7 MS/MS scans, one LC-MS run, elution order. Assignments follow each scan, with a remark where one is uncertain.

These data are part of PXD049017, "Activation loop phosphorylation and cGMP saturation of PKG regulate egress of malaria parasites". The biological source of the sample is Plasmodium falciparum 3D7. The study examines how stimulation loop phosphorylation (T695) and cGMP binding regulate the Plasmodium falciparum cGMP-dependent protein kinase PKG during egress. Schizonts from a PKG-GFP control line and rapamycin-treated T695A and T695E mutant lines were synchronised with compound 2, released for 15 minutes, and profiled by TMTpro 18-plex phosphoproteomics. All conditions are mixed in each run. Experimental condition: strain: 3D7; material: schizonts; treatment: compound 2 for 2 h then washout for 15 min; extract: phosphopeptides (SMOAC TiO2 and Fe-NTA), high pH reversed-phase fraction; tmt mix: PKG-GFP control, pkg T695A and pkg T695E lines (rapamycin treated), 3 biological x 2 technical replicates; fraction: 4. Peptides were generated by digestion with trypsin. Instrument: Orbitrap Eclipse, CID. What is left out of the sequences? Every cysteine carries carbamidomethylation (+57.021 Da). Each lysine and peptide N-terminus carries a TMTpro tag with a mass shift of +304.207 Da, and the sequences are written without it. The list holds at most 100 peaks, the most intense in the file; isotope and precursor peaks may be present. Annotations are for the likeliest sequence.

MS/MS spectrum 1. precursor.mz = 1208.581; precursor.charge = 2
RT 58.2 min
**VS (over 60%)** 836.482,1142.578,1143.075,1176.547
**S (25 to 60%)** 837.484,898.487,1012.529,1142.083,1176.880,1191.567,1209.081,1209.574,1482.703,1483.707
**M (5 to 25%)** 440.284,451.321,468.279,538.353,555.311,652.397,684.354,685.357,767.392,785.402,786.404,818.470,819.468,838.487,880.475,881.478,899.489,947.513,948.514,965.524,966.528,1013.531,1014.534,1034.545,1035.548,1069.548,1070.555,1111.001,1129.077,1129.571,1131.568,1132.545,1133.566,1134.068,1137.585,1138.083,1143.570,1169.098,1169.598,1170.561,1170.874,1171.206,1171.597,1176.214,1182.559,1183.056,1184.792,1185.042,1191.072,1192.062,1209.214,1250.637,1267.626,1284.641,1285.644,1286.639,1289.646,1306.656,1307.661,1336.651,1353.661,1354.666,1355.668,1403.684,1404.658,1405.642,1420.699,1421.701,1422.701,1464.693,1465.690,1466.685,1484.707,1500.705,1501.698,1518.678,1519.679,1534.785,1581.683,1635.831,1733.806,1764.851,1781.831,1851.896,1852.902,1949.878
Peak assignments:
m/z 451.321: y1 +K
m/z 538.353: y2 +S
m/z 652.397: y3 +N
m/z 836.482: y5 +PS
m/z 965.524: y6 +E
m/z 1518.678: y11
m/z 468.279: b1 +Y
m/z 555.311: b2 +S
m/z 684.354: b3 +E
m/z 785.402: b4 +T
m/z 898.487: b5 +I
m/z 1012.529: b6 +N
m/z 1069.548: b7 +G
m/z 1284.641: b9 +TN
m/z 818.470: y5-H2O
m/z 947.513: y6-H2O
m/z 1034.545: y7-H3PO4
m/z 1306.656: y10-H3PO4
m/z 1420.699: y11-H3PO4
m/z 767.392: b4-H2O
m/z 880.475: b5-H2O
m/z 1267.626: b9-NH3
m/z 1353.661: b10-H3PO4
m/z 1482.703: b11-H3PO4
m/z 440.284: a1
m/z 685.357: b3 iso1
m/z 786.404: b4 iso1
m/z 819.468: y5-H2O iso1
m/z 837.484: y5 iso1
m/z 838.487: y5 iso2
m/z 881.478: b5-H2O iso1
m/z 899.489: b5 iso1
m/z 948.514: y6-H2O iso1
m/z 966.528: y6 iso1
m/z 1013.531: b6 iso1
m/z 1014.534: b6 iso2
m/z 1035.548: y7-H3PO4 iso1
m/z 1070.555: b7 iso1
m/z 1285.644: b9 iso1
m/z 1286.639: b9 iso2
m/z 1307.661: y10-H3PO4 iso1
m/z 1354.666: b10-H3PO4 iso1
m/z 1355.668: b10-H3PO4 iso2
m/z 1519.679: y11 iso1
Suggested sequence: YSETINGTNS(+79.97)EPSNSK
Reliability: 0.99
PTMs: phosphorylation on S10 | Theoretical neutral mass: 2415.1452 Da | Species: Plasmodium falciparum | Neutral mass: 2415.147 Da | Order not shown by the fragments: T8-N9, P12-S13

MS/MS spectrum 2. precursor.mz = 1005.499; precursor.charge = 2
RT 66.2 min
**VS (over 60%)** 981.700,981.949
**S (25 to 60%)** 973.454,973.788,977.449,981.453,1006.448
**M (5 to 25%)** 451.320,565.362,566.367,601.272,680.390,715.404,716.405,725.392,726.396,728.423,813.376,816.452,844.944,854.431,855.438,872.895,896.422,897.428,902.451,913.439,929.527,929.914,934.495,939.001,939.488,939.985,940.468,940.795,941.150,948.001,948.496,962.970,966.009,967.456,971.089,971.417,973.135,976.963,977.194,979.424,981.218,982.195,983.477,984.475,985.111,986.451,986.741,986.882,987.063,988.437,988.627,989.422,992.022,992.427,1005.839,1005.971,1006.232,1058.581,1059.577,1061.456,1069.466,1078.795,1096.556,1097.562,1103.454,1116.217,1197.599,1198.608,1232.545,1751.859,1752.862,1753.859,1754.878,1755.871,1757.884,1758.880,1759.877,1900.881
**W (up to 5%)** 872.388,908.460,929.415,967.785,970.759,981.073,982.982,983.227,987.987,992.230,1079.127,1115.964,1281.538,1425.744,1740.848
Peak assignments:
m/z 451.320: y1 +K
m/z 565.362: y2 +N
m/z 725.392: y3 +C
m/z 854.431: y4 +E
m/z 983.477: y5 +E
m/z 1096.556: y6 +L
m/z 1197.599: y7 +T
m/z 813.376: b4
m/z 715.404: b4-H3PO4
m/z 816.452: b5-H3PO4
m/z 896.422: b5-H2O
m/z 929.527: b6-H3PO4
m/z 1058.581: b7-H3PO4
m/z 566.367: y2 iso1
m/z 726.396: y3 iso1
m/z 897.428: b5-H2O iso1
m/z 984.475: y5 iso1
m/z 1059.577: b7-H3PO4 iso1
Suggested sequence: S(+79.97)NNITLEECNK
Reliability: 0.90
PTMs: phosphorylation on S1 | Theoretical neutral mass: 2008.9786 Da | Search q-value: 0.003 | Species: Plasmodium falciparum | Neutral mass: 2008.983 Da | Order not shown by the fragments: S1-I4

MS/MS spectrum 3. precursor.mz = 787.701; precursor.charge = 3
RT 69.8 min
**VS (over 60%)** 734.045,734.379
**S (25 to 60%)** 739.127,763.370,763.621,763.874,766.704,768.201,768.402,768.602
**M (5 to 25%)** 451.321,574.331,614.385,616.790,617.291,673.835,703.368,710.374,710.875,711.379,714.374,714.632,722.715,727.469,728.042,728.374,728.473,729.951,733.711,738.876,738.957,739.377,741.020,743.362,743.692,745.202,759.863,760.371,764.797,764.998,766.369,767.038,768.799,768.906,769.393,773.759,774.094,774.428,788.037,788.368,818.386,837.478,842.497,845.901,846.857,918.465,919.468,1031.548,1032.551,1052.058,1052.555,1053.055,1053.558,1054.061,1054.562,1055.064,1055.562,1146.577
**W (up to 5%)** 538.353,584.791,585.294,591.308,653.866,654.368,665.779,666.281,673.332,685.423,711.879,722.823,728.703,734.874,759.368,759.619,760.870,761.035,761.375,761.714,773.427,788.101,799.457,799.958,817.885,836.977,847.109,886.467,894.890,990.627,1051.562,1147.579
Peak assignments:
m/z 574.331: y5
m/z 703.368: y6 +E
m/z 918.465: y8 +SQ
m/z 1031.548: y9 +I
m/z 1146.577: y10 +D
m/z 665.779: b8++
m/z 616.790: b8-H3PO4++
m/z 673.332: b9-H3PO4++
m/z 766.369: precursor-CH4SO+++
m/z 617.291: b8-H3PO4++ iso1
m/z 666.281: b8++ iso1
m/z 673.835: b9-H3PO4++ iso1
m/z 919.468: y8 iso1
m/z 1032.551: y9 iso1
m/z 1147.579: y10 iso1
Suggested sequence: MSLQM(+15.99)S(+79.97)HDISQEALNTR
Reliability: 0.45
Close rivals: M(+15.99)S(+79.97)LQMSHDISQEALNTR [0.35]; MS(+79.97)LQM(+15.99)SHDISQEALNTR [0.05]
The fragments leave the site open.
Species: Plasmodium falciparum | Neutral mass: 2360.081 Da

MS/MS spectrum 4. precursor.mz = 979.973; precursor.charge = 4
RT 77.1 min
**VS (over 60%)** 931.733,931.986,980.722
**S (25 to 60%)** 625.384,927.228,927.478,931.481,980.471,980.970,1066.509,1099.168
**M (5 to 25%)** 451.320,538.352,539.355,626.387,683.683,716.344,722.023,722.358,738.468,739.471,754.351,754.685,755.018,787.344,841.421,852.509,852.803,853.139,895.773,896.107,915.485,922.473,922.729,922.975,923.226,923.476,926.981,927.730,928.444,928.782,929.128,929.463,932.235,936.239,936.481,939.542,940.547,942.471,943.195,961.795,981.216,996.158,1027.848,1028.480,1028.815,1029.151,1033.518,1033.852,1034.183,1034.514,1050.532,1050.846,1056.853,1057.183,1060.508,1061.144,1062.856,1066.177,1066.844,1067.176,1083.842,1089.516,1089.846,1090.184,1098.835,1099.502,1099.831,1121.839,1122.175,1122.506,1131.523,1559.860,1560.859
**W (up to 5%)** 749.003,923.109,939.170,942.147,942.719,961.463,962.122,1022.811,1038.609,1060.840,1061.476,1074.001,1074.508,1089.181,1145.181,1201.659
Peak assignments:
m/z 451.320: y1 +K
m/z 538.352: y2 +S
m/z 625.384: y3 +S
m/z 738.468: y4 +L
m/z 852.509: y5 +N
m/z 939.542: y6 +S
m/z 1038.609: y7 +V
m/z 1559.860: y12
m/z 539.355: y2 iso1
m/z 626.387: y3 iso1
m/z 739.471: y4 iso1
m/z 940.547: y6 iso1
m/z 1560.859: y12 iso1
Suggested sequence: EAHS(+79.97)ES(+79.97)EEPVHKNDGSTLYVSNLSSK
Reliability: 0.90
PTMs: phosphorylation on S4 and phosphorylation on S6 | Theoretical neutral mass: 3915.8751 Da | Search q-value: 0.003 | Neutral mass: 3915.863 Da | Order not shown by the fragments: E1-D14, G15-Y19

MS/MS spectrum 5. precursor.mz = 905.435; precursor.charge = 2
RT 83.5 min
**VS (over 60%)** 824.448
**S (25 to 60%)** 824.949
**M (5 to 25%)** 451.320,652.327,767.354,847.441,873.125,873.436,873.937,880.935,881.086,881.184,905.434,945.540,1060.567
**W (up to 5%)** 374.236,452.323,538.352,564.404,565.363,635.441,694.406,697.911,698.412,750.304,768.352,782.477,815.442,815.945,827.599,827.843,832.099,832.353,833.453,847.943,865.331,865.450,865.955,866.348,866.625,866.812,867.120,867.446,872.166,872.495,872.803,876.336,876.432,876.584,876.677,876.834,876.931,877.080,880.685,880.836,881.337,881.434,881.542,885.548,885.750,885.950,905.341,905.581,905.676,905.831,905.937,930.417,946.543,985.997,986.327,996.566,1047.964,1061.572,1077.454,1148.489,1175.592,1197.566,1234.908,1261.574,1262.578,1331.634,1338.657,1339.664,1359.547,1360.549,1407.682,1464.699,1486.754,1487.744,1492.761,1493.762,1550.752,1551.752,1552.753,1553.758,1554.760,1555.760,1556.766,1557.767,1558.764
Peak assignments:
m/z 451.320: y1 +K
m/z 564.404: y2 +L
m/z 635.441: y3 +A
m/z 782.477: y4 +M(+15.99)
m/z 945.540: y5 +Y
m/z 1060.567: y6 +D
m/z 1175.592: y7 +D
m/z 1338.657: y8 +Y
m/z 750.304: b3 +S(+79.97)YD
m/z 865.331: b4 +D
m/z 1359.547: b8
m/z 881.542: y5-CH4SO
m/z 996.566: y6-CH4SO
m/z 652.327: b3-H3PO4
m/z 767.354: b4-H3PO4
m/z 930.417: b5-H3PO4
m/z 1077.454: b6-H3PO4
m/z 1148.489: b7-H3PO4
m/z 1261.574: b8-H3PO4
m/z 873.436: precursor-CH4SO++
m/z 905.434: precursor++
m/z 452.323: y1 iso1
m/z 768.352: b4-H3PO4 iso1
m/z 873.937: precursor-CH4SO++ iso1
m/z 946.543: y5 iso1
m/z 1061.572: y6 iso1
m/z 1262.578: b8-H3PO4 iso1
m/z 1339.664: y8 iso1
m/z 1360.549: b8 iso1
Suggested sequence: S(+79.97)YDDYM(+15.99)ALK
Reliability: 0.99
PTMs: phosphorylation on S1 and oxidation on M6 | Theoretical neutral mass: 1808.8553 Da | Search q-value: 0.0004 | Species: Plasmodium falciparum | Neutral mass: 1808.855 Da | Order not shown by the fragments: none

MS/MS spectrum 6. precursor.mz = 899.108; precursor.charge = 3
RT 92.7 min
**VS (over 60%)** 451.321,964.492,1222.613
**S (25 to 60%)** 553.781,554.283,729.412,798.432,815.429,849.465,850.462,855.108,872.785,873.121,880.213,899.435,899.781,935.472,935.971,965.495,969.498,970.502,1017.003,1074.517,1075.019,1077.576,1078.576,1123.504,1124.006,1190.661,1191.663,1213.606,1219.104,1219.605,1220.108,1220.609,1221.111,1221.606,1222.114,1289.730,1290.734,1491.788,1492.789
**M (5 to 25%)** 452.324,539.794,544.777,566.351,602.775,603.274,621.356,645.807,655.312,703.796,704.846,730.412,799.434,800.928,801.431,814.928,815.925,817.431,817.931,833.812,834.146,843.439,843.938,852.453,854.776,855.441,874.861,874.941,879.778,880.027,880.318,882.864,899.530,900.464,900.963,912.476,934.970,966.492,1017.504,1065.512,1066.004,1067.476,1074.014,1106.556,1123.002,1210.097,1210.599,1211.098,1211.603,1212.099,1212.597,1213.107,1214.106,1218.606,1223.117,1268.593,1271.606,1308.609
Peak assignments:
m/z 451.321: y1 +K
m/z 566.351: y2 +D
m/z 729.412: y3 +Y
m/z 1067.476: y6 +GNS(+79.97)
m/z 602.775: y7++ +H
m/z 703.796: y9++ +SD
m/z 621.356: b3 +TNT
m/z 849.465: b5 +LD
m/z 964.492: b6 +D
m/z 1077.576: b7 +I
m/z 1190.661: b8 +I
m/z 1289.730: b9 +V
m/z 1491.788: b11 +SD
m/z 814.928: b12++ +H
m/z 843.439: b13++ +G
m/z 1123.002: b17++
m/z 798.432: y4-H3PO4
m/z 912.476: y5-H3PO4
m/z 969.498: y6-H3PO4
m/z 1106.556: y7-H3PO4
m/z 553.781: y7-H3PO4++
m/z 1308.609: y9-H3PO4
m/z 817.431: y12-H3PO4++
m/z 874.941: y13-H3PO4++
m/z 934.970: b15-H3PO4++
m/z 1074.014: b17-H3PO4++
m/z 452.324: y1 iso1
m/z 554.283: y7-H3PO4++ iso1
m/z 603.274: y7++ iso1
m/z 730.412: y3 iso1
m/z 799.434: y4-H3PO4 iso1
m/z 815.429: b12++ iso1
m/z 815.925: b12++ iso2
m/z 817.931: y12-H3PO4++ iso1
m/z 843.938: b13++ iso1
m/z 850.462: b5 iso1
m/z 965.495: b6 iso1
m/z 966.492: b6 iso2
m/z 970.502: y6-H3PO4 iso1
m/z 1078.576: b7 iso1
m/z 1191.663: b8 iso1
m/z 1290.734: b9 iso1
m/z 1492.789: b11 iso1
Suggested sequence: TNTLDDIIVSDHGNS(+79.97)YDK
Reliability: 0.99
PTMs: phosphorylation on S15 | Theoretical neutral mass: 2694.3035 Da | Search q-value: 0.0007 | Species: Plasmodium falciparum | Neutral mass: 2694.302 Da | Order not shown by the fragments: T1-T3, L4-D5, S10-D11, N14-S15

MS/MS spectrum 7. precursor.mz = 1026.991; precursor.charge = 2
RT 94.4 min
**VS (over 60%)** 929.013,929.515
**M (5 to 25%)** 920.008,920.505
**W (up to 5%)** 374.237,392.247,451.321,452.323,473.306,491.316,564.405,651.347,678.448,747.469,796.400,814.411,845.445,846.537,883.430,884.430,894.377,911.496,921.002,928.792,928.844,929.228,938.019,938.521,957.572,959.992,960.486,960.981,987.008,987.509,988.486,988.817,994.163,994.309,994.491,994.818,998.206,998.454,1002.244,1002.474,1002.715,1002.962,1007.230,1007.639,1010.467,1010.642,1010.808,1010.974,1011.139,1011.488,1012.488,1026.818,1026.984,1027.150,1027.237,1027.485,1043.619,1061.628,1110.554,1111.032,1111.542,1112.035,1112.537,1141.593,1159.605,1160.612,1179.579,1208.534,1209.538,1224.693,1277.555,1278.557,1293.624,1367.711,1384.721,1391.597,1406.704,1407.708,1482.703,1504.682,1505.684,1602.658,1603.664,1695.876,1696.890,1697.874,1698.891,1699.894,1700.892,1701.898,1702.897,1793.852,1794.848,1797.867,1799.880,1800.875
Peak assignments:
m/z 451.321: y1 +K
m/z 564.405: y2 +L
m/z 678.448: y3 +N
m/z 845.445: y4 +S(+79.97)
m/z 392.247: b1 +S
m/z 491.316: b2 +V
m/z 651.347: b3 +C
m/z 814.411: b4 +Y
m/z 1208.534: b7 +S(+79.97)QV
m/z 1602.658: b10 +S(+79.97)NL
m/z 747.469: y4-H3PO4
m/z 846.537: y5-H3PO4
m/z 1141.593: y7-H3PO4
m/z 473.306: b2-H2O
m/z 796.400: b4-H2O
m/z 883.430: b5-H3PO4
m/z 1110.554: b7-H3PO4
m/z 1277.555: b8-H3PO4
m/z 1391.597: b9-H3PO4
m/z 1504.682: b10-H3PO4
m/z 1026.984: precursor++
m/z 452.323: y1 iso1
m/z 884.430: b5-H3PO4 iso1
m/z 1027.485: precursor++ iso1
m/z 1209.538: b7 iso1
m/z 1278.557: b8-H3PO4 iso1
m/z 1505.684: b10-H3PO4 iso1
m/z 1603.664: b10 iso1
Suggested sequence: SVCYS(+79.97)QVS(+79.97)NLK
Reliability: 0.85
PTMs: phosphorylation on S5 and phosphorylation on S8 | Theoretical neutral mass: 2051.9649 Da | Species: Plasmodium falciparum | Neutral mass: 2051.967 Da | Order not shown by the fragments: S5-V7